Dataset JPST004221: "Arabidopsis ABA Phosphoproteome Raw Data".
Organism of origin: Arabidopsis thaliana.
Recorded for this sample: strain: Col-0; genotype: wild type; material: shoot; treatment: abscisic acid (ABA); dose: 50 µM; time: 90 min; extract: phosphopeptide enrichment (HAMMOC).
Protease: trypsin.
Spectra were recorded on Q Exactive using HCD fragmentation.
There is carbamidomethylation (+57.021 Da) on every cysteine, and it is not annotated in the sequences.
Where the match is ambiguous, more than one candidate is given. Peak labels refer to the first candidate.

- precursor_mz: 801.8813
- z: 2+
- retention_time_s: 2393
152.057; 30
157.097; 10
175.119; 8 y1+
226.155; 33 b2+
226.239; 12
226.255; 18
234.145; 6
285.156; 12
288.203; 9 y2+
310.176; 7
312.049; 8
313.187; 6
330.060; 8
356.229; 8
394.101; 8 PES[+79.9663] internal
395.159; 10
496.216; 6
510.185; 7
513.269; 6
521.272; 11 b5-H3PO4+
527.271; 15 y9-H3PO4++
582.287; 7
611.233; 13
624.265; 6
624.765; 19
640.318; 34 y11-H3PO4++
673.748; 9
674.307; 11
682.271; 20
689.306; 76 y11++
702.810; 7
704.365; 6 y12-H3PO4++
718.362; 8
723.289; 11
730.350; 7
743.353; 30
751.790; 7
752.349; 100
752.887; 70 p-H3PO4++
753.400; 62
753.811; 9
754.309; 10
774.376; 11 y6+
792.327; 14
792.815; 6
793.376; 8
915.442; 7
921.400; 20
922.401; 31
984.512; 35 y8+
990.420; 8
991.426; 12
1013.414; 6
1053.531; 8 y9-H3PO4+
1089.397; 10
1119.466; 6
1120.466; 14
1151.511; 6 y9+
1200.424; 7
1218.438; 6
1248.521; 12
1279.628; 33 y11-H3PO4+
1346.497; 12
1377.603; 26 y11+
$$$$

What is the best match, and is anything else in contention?
- PKPES[+79.9663]PINENEIR	99%

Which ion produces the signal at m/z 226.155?
The peak at m/z 226.155 comes from b2+, that is, the first 2 residues (PK), charge 1+.

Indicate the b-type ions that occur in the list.
b2.

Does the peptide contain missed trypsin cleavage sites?
No missed cleavages.